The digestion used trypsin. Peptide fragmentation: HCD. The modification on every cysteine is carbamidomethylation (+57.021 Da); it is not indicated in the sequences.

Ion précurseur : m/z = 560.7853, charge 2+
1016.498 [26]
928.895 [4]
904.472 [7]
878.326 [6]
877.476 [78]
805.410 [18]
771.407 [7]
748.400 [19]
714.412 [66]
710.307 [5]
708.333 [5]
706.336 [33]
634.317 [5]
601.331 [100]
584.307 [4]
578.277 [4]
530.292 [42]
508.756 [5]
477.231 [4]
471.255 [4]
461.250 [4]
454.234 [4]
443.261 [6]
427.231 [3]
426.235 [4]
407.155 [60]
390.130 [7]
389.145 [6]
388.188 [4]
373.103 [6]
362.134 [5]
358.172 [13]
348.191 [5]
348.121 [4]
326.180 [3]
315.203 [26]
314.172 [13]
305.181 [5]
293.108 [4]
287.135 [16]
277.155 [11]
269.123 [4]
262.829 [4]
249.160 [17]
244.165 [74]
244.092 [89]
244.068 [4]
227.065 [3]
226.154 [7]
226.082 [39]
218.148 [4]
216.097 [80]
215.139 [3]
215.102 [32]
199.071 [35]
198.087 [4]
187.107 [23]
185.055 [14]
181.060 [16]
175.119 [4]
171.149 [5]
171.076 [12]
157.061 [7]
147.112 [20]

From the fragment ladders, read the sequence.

At charge 2+, a precursor m/z of 560.7853 gives a neutral mass of 1119.556 Da.

y series, reading in from the C-terminus, initial value water plus a proton (19.018):
y1 147.112: +128.094 = K
y2 244.165: +97.053 = P
y3 315.203: +71.038 = A
y4 443.261: +128.058 = Q
y5 530.292: +87.031 = S
y6 601.331: +71.039 = A
y7 714.412: +113.081 = L/I
y8 877.476: +163.064 = Y
The last y ion falls 243.09 short of MH+, which corresponds to possibly D + Q, or E + N, or G + W

We read the b series from the N-terminus, starting from a proton (1.007):
b2 244.092: +243.085 = possibly D + Q, or E + N, or G + W
b3 407.155: +163.063 = Y

These singly charged ions give only part of the sequence: [243.085 Da]YLASQAPK. L is written for L/I.

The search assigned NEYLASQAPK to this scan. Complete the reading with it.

NE weighs 243.086, for the gap of 243.085.
The peptide's calculated mass is 1119.556 Da.

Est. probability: 99%
Explained peaks:
  147.112 y1 +K
  244.165 y2 +P
  315.203 y3 +A
  443.261 y4 +Q
  530.292 y5 +S
  601.331 y6 +A
  714.412 y7 +L
  877.476 y8 +Y
  244.092 b2 +NE
  407.155 b3 +Y
  226.154 y2-H2O
  426.235 y4-NH3
  584.307 y6-NH3
  226.082 b2-H2O
  227.065 b2-NH3
  389.145 b3-H2O
  390.130 b3-NH3
  216.097 a2
  249.160 YL-CO internal
  269.123 ASQ-H2O internal
  277.155 YL internal
  287.135 ASQ internal
  348.191 YLA internal
  358.172 ASQA internal
  477.231 EYLA internal